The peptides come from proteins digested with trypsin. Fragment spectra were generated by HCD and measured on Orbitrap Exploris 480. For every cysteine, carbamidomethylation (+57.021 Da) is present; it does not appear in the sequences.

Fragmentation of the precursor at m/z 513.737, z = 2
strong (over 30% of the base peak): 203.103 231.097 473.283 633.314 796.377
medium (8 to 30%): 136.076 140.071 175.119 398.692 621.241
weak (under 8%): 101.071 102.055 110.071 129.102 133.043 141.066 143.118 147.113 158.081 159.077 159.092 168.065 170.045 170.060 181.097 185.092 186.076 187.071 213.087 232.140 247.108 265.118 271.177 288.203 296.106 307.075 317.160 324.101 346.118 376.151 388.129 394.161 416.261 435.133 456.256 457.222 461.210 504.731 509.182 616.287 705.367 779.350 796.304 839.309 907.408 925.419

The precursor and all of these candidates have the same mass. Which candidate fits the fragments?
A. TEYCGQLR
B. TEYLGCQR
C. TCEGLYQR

It's A: TEYCGQLR.

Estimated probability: 99%
Identified fragments: {"imm Q": 101.071, "imm E": 102.055, "imm C(cam)": 133.043, "imm Y": 136.076, "y1": 175.119, "a2": 203.103, "b2-H2O": 213.087, "b2": 231.097, "y2-NH3": 271.177, "y2": 288.203, "YC-CO internal": 296.106, "y5 2+": 317.160, "YC internal": 324.101, "CGQ internal": 346.118, "b3-H2O": 376.151, "b3": 394.161, "y6 2+": 398.692, "y3": 416.261, "y4-NH3": 456.256, "y4": 473.283, "precursor-H2O 2+": 504.731, "YCGQ internal": 509.182, "y5-NH3": 616.287, "y5": 633.314, "y6-NH3": 779.350, "y6": 796.377, "y7-H2O": 907.408, "y7": 925.419}